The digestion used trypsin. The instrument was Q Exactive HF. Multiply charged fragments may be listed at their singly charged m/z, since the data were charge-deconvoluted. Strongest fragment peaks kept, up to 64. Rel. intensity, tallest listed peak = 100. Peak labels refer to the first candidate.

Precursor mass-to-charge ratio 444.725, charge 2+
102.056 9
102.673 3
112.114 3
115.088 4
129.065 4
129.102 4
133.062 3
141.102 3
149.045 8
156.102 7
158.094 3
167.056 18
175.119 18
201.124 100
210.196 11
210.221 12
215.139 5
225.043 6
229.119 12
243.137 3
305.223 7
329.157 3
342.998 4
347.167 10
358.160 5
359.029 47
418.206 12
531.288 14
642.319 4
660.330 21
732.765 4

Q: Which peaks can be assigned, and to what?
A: y1 (175.119); y3 (347.167); y4 (418.206); y5 (531.288); y6 (660.330); b2 (229.119); b3 (358.160); y1-NH3 (158.094); y3-H2O (329.157); y6-H2O (642.319); a2 (201.124); internal-AG (129.065); Imm-E (102.056)

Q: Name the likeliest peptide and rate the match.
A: DIELAGDR
Match confidence: confident

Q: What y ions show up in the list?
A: y1, y3, y4, y5 and y6.

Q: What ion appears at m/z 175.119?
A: m/z 175.119 is due to y1, that is, the last residue (R), charge 1+.